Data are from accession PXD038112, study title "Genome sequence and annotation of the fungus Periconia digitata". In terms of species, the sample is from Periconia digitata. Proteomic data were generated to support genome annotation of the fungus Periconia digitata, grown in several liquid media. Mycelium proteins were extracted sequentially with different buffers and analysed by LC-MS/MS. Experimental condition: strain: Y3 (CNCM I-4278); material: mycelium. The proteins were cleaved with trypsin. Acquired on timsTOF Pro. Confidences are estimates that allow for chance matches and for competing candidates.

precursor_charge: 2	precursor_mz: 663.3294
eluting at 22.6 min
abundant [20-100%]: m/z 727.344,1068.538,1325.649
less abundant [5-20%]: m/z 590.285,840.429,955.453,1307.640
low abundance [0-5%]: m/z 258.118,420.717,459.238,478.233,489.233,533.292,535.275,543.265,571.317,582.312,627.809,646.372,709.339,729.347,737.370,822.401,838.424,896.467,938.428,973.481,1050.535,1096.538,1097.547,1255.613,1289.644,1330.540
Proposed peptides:
  AWIDLHTEANR (0.99)
Modified residues: none; Calculated mass: 1324.6524 Da; Bond coverage: 7 of 10; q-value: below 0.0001; Organism: Periconia digitata; Observed mass: 1324.644 Da; Order not shown by the fragments: E8-R11
Fragment assignments: 420.717 y7++, 478.233 y8++, 489.233 y4, 590.285 y5, 627.809 y10++, 709.339 y6-H2O, 727.344 y6, 840.429 y7, 938.428 y8-NH3, 955.453 y8, 1050.535 y9-H2O, 1068.538 y9, 1325.649 p
Apparently also in the isolation window: EVAESYLGETVK, 2+, precursor 662.83. Ions: 533.292 y5, 646.372 y6, 896.467 y8, 1096.538 y10